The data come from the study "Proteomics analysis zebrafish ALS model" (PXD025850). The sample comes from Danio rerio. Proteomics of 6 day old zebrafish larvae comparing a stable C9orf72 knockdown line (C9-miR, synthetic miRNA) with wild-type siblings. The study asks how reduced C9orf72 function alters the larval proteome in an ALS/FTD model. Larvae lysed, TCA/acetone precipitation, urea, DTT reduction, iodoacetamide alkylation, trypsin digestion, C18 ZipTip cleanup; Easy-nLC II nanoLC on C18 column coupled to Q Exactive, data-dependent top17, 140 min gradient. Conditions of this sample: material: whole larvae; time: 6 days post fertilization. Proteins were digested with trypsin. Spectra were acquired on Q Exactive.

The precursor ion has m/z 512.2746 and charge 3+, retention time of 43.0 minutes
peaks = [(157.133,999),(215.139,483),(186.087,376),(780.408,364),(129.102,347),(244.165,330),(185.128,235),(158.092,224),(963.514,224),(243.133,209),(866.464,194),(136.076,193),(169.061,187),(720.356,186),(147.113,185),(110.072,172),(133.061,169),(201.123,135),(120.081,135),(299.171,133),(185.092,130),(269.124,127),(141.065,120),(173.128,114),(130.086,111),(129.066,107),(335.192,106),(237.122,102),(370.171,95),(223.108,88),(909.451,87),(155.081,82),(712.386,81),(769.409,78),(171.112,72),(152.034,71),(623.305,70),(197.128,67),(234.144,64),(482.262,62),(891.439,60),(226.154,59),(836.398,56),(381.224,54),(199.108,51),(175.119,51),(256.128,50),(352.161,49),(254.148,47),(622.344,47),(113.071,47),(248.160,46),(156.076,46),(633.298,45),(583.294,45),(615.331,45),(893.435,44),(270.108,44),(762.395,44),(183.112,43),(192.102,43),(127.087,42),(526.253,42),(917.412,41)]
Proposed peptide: AINATTPPGPPHHPK [0.99]
Mods: none
Formula: C69H107N21O19
Theoretical neutral mass: 1533.8052 Da
Share of listed intensity explained: 40%
Bonds covered: 10 of 14
Taxon: Danio rerio
Measured neutral mass: 1533.802 Da
Matched peaks: 147.113 y1, 244.165 y2, 381.224 y3, 615.331 y5, 712.386 y6, 769.409 y7, 866.464 y8, 963.514 y9, 482.262 y9^2+, 185.128 b2, 299.171 b3, 129.102 y1-18, 130.086 y1-17, 226.154 y2-18, 157.133 a2, 583.294 int(PPGPPH), 623.305 int(PGPPHH), 110.072 immonium H
Another precursor seems to contribute: LEGTSSLSTK [z=2] - 243.133 b2, 248.160 y2, 335.192 y3, 622.344 y6, 780.408 y8, 909.451 y9